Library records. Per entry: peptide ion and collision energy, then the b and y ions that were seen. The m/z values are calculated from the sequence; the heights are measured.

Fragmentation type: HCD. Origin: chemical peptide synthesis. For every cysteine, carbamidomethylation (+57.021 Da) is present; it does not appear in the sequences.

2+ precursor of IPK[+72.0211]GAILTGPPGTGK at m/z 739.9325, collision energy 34
147.1128 13 y1
204.1343 9 y2
211.1441 12 b2
305.1819 9 y3
362.2034 4 y4
411.2602 41 b3
459.2562 19 y5
468.2816 5 b4
539.3188 40 b5
556.3090 59 y6
613.3304 49 y7
634.8641 5 y13²⁺
652.4028 18 b6
683.3904 100 y14²⁺
714.3781 41 y8
765.4869 4 b7
827.4622 46 y9
923.5560 7 b9
940.5462 25 y10
1011.5833 9 y11
1068.6047 77 y12
1268.7208 32 y13
1365.7737 9 y14

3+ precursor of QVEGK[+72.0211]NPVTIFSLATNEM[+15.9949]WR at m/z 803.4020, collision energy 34
175.1190 56 y1
228.1343 15 b2
361.1983 16 y2
364.6823 16 b6²⁺
462.7429 23 b8²⁺
513.2667 26 b9²⁺
614.3144 16 b5
637.2762 20 y4
728.3574 74 b6
751.3192 31 y5
852.3669 85 y6
923.4040 100 y7
924.4785 16 b8
1025.5262 21 b9
1036.4880 27 y8
1123.5200 52 y9
1270.5885 27 y10
1484.7202 13 y12

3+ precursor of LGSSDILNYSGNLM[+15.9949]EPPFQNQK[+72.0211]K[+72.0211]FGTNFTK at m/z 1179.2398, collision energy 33
147.1128 30 y1
248.1605 25 y2
395.2289 24 y3
460.2038 23 b5
509.2718 20 y4
573.2878 15 b6
667.3409 31 y6
800.4149 14 b8
814.4094 73 y7
963.4782 100 b9
963.4915 100 y15²⁺
1014.5255 26 y8
1214.6416 16 y9
1342.7002 17 y10
1584.8016 15 y12

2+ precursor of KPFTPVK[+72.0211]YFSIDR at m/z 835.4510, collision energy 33
175.1190 36 y1
226.1550 17 b2
290.1459 4 y2
403.2299 3 y3
474.2711 20 b4
490.2620 3 y4
598.8192 14 y9²⁺
637.3304 9 y5
649.3430 4 y10²⁺
670.3923 3 b6
771.4036 5 y12²⁺
800.3937 15 y6
1000.5098 15 y7
1099.5782 4 y8
1196.6310 100 y9
1297.6787 40 y10
1444.7471 27 y11
1541.7998 30 y12

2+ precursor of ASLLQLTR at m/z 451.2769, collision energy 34
159.0764 13 b2
175.1190 100 y1
272.1605 24 b3
276.1666 8 y2
389.2507 31 y3
517.3093 67 y4
630.3933 65 y5
743.4774 19 y6
830.5094 8 y7

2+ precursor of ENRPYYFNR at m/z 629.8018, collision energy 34
175.1190 59 y1
289.1619 6 y2
400.1939 26 b3
430.2085 9 y6²⁺
436.2303 12 y3
565.2805 60 y8²⁺
599.2936 19 y4
660.3100 5 b5
762.3569 13 y5
823.3734 22 b6
859.4097 100 y6
970.4418 11 b7
1015.5108 8 y7
1084.4846 18 b8

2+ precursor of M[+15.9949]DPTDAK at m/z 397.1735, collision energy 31
147.1128 25 y1
218.1499 100 y2
263.0696 36 b2
266.1423 26 y5²⁺
333.1768 17 y3
360.1224 2 b3
434.2245 16 y4
461.1701 2 b4
531.2773 98 y5
576.1970 6 b5
646.3043 11 y6
647.2341 1 b6

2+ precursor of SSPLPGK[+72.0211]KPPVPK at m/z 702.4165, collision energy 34
147.1128 33 y1
175.0713 4 b2
244.1656 54 y2
272.1241 17 b3
385.2082 7 b4
510.3160 75 y9²⁺
537.3395 47 y5
566.8581 6 y10²⁺
615.3845 9 y11²⁺
665.4344 7 y6
922.5720 12 y8
1019.6248 100 y9
1132.7089 4 y10
1229.7616 4 y11

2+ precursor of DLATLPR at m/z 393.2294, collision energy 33
175.1190 65 y1
229.1183 28 b2
272.1717 29 y2
300.1554 5 b3
385.2558 12 y3
486.3035 43 y4
557.3406 100 y5